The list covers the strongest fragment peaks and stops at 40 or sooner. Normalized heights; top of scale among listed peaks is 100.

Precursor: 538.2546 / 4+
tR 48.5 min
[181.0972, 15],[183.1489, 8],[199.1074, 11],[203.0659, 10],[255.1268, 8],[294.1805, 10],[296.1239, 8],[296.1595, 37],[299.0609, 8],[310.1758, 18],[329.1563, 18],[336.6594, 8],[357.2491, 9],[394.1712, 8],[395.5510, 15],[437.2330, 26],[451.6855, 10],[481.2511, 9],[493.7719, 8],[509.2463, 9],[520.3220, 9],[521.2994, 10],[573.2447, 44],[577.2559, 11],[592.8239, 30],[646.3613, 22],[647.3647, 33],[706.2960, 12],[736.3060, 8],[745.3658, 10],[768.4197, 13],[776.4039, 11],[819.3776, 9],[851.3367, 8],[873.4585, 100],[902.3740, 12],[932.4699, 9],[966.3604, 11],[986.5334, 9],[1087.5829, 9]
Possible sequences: {"DRGPM[+15.9949]YDDPTLPEGWTRK": 0.99}
Mods: oxidation on M5
Elemental formula: C93H140N26O31S
Error: -0.3 ppm
Matched intensity: 57%
Neutral mass: 2148.989 Da
Residues whose order the peaks leave open: D1-G3, P4-M5, G14-K18
Fragment annotation:
181.0972: internal PT-H2O
199.1074: internal PT
329.1563: b(3)
395.5510: y(10)+++
437.2330: y(7)++
493.7719: y(8)++
509.2463: b(5)-CH4SO
573.2447: b(5)
592.8239: y(10)++
647.3647: y(5)
736.3060: b(6)
776.4039: y(6)
851.3367: b(7)
873.4585: y(7)
966.3604: b(8)
986.5334: y(8)
1087.5829: y(9)

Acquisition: The specimen is from Homo sapiens. Protease used: trypsin. Spectra were acquired by HCD fragmentation.